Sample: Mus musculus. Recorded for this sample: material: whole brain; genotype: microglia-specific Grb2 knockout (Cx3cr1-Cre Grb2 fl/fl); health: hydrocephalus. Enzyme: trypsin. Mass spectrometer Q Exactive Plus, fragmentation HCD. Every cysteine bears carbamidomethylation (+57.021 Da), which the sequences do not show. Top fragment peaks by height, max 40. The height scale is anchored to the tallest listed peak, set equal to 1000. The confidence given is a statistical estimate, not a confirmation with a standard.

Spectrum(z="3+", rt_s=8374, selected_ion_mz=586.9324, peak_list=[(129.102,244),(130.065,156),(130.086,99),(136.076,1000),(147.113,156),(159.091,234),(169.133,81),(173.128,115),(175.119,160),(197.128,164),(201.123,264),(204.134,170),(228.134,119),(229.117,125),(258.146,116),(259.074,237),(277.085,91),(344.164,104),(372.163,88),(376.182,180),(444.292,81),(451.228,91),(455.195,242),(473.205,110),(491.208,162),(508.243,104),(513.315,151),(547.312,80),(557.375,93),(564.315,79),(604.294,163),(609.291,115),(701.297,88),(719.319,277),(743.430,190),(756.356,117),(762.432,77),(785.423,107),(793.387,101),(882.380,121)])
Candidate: LNWAFNMYDLDGDGK [99%]
PTMs: none | Chemical formula: C79H111N19O25S | Monoisotopic mass: 1757.7719 Da | Precursor error: +2.0 ppm | Intensity explained: 51% | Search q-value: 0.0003 | Species: Mus musculus | Precursor neutral mass: 1757.775 Da | Residues whose order the peaks leave open: L1-N2, W3-M7, G12-D13
Explained peaks:
y(1)-H2O: 129.102
y(1)-NH3: 130.086
imm. Y: 136.076
y(1): 147.113
imm. W: 159.091
int(DL-CO): 201.123
y(2): 204.134
b(2): 228.134
int(DL): 229.117
y(4): 376.182
y(5): 491.208
y(6): 604.294
y(7): 719.319
y(8): 882.380